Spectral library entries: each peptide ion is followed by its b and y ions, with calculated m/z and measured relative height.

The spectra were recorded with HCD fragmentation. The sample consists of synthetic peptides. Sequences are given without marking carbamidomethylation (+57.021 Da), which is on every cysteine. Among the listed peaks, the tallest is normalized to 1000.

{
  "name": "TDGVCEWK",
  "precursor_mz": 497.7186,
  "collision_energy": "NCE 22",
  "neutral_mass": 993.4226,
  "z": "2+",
  "mass_to_charge": [778.355, 622.265, 217.082, 893.382, 274.103, 333.192, 373.172, 147.113, 721.334, 462.235, 447.195, 389.681, 662.245, 848.324, 533.202, 311.636],
  "rel_int": [1000, 554, 500, 210, 135, 133, 90, 85, 81, 54, 51, 31, 27, 26, 12, 3],
  "label": ["y6", "y4", "b2", "y7", "b3", "y2", "b4", "y1", "y5", "y3", "y7^2", "y6^2", "b6", "b7", "b5", "y4^2"]
}

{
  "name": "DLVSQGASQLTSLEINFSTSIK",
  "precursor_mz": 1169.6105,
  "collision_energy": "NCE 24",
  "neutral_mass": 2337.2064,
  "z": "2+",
  "mass_to_charge": [1339.710, 1238.663, 796.420, 1038.547, 1006.021, 1667.885, 1151.631, 999.511, 1452.794, 909.504, 535.309, 671.336, 229.118, 328.187, 758.368, 1795.944, 1580.853, 682.377, 1100.558, 886.427, 1055.555, 962.505, 347.229, 415.219, 600.299, 1738.922, 543.277, 260.197, 448.277, 1300.674, 147.113],
  "rel_int": [1000, 837, 784, 774, 682, 628, 606, 580, 562, 549, 411, 379, 360, 351, 347, 338, 289, 238, 234, 198, 182, 166, 164, 95, 90, 89, 88, 81, 69, 59, 44],
  "label": ["y12", "y11", "y7", "y9", "y19^2", "y15", "y10", "b10", "y13", "y8", "y5", "b7", "b2", "b3", "b8", "y17", "y14", "y6", "b11", "b9", "y20^2", "y18^2", "y3", "b4", "b6", "y16", "b5", "y2", "y4", "b13", "y1"]
}

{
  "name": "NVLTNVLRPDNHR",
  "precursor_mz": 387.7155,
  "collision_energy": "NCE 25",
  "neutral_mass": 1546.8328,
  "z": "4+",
  "mass_to_charge": [560.802, 611.326, 454.246, 503.781, 214.119, 175.119, 397.704, 426.221, 213.614, 407.886, 336.190, 638.300, 445.581, 667.868, 374.204, 327.203, 156.593, 312.178],
  "rel_int": [1000, 975, 463, 383, 130, 104, 98, 87, 77, 74, 72, 64, 53, 44, 23, 21, 15, 13],
  "label": ["y9^2", "y10^2", "y7^2", "y8^2", "b2", "y1", "y6^2", "y3", "y3^2", "y10^3", "y8^3", "y5", "y11^3", "y11^2", "y9^3", "b3", "y2^2", "y2"]
}

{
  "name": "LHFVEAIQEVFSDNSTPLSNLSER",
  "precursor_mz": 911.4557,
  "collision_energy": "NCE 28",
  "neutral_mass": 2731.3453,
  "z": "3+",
  "mass_to_charge": [915.489, 458.248, 1067.552, 697.367, 534.280, 810.451, 1166.620, 705.353, 1016.537, 251.150, 391.194, 938.509, 1103.569, 1419.671, 398.219, 583.814, 618.321, 1566.740, 1313.689, 175.119, 469.758, 626.330, 508.772, 1217.612, 818.437, 497.287, 1332.639, 858.915, 815.399, 504.278, 304.162, 657.348, 405.729, 783.873, 758.378, 1515.748, 1629.791, 710.339, 833.408, 1400.721, 349.187, 700.864],
  "rel_int": [1000, 361, 290, 278, 249, 222, 215, 185, 167, 152, 147, 130, 117, 113, 99, 98, 92, 83, 78, 71, 70, 66, 63, 62, 59, 57, 53, 52, 48, 43, 34, 28, 25, 19, 18, 17, 17, 16, 14, 14, 11, 10],
  "label": ["y8", "y8^2", "b9", "b6", "b9^2", "b7", "b10", "y6", "y9", "b2", "y3", "b8", "y10", "y13", "b3", "b10^2", "y5", "y14", "b11", "y1", "b8^2", "b5", "y9^2", "y11", "y7", "b4", "y12", "b15^2", "b14^2", "y4", "y2", "b11^2", "b7^2", "y14^2", "b13^2", "b13", "b14", "y13^2", "y15^2", "b12", "b6^2", "b12^2"]
}

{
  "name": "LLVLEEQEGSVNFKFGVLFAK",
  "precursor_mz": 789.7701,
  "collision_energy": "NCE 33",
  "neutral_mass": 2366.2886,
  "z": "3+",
  "mass_to_charge": [227.175, 1021.533, 964.991, 147.113, 900.470, 326.244, 365.218, 707.398, 781.461, 1170.667, 218.150, 478.302, 835.949, 771.919, 1071.068, 1413.789, 634.392, 793.925, 585.837, 183.113],
  "rel_int": [1000, 308, 300, 272, 255, 218, 200, 185, 160, 160, 159, 153, 130, 124, 123, 103, 79, 77, 67, 50],
  "label": ["b2", "y18^2", "y17^2", "y1", "y16^2", "b3", "y3", "y13^2", "y7", "y10", "y2", "y4", "y15^2", "y14^2", "y19^2", "y13", "y6", "b14^2", "y10^2", "y3^2"]
}

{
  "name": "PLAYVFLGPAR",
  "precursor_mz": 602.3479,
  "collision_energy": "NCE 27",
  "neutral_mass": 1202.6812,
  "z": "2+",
  "mass_to_charge": [993.552, 660.383, 759.451, 211.144, 282.181, 922.515, 400.230, 445.245, 544.313, 513.314, 1106.636, 691.381, 343.209, 804.465, 175.119, 861.487, 461.761, 553.821],
  "rel_int": [1000, 685, 530, 515, 513, 502, 407, 297, 208, 203, 171, 112, 85, 79, 26, 23, 4, 3],
  "label": ["y9", "y6", "y7", "b2", "b3", "y8", "y4", "b4", "b5", "y5", "y10", "b6", "y3", "b7", "y1", "b8", "y8^2", "y10^2"]
}

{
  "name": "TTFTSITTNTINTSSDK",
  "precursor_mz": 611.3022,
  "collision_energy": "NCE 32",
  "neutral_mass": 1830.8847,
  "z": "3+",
  "mass_to_charge": [651.294, 203.103, 764.378, 865.426, 147.113, 537.251, 979.469, 436.204, 349.172, 262.140, 752.383, 1181.564],
  "rel_int": [1000, 383, 368, 240, 216, 198, 172, 139, 83, 81, 70, 61],
  "label": ["y6", "b2", "y7", "y8", "y1", "y5", "y9", "y4", "y3", "y2", "b7", "y11"]
}

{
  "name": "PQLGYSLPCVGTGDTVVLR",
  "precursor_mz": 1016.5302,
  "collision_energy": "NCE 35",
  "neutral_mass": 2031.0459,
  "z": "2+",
  "mass_to_charge": [1273.657, 226.119, 587.388, 339.203, 1473.773, 175.119, 917.505, 396.224, 1386.741, 1693.858, 646.320, 759.436, 559.287, 1176.604, 1806.942, 288.203, 1636.836, 387.271, 637.332, 860.484],
  "rel_int": [1000, 843, 329, 239, 197, 179, 177, 140, 103, 88, 82, 81, 68, 57, 56, 51, 44, 43, 36, 32],
  "label": ["y12", "b2", "y5", "b3", "y14", "y1", "y9", "b4", "y13", "y16", "b6", "y7", "b5", "y11", "y17", "y2", "y15", "y3", "y12^2", "y8"]
}

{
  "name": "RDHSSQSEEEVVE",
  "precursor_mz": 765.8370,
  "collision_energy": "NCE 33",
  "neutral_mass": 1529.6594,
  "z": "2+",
  "mass_to_charge": [593.242, 528.721, 1185.477, 464.199, 247.129, 642.776, 711.317, 1284.545, 927.391, 1056.434, 148.060, 409.194, 399.678, 798.349, 496.226, 583.258, 272.135, 356.162, 692.310, 346.197, 1383.614],
  "rel_int": [1000, 461, 238, 166, 147, 134, 99, 92, 77, 74, 70, 41, 40, 37, 35, 35, 33, 30, 14, 7, 7],
  "label": ["b10^2", "b9^2", "b10", "b8^2", "y2", "b11^2", "b6", "b11", "b8", "b9", "y1", "b3", "b7^2", "b7", "b4", "b5", "b2", "b6^2", "b12^2", "y3", "b12"]
}

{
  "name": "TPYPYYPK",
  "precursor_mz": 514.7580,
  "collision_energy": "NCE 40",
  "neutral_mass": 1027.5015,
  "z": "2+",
  "mass_to_charge": [244.166, 667.345, 407.229, 199.108, 147.113, 334.176, 830.408, 570.292, 362.171, 622.287, 464.234, 927.461, 415.708],
  "rel_int": [1000, 628, 398, 358, 281, 186, 137, 121, 92, 37, 33, 27, 15],
  "label": ["y2", "y5", "y3", "b2", "y1", "y5^2", "y6", "y4", "b3", "b5", "y7^2", "y7", "y6^2"]
}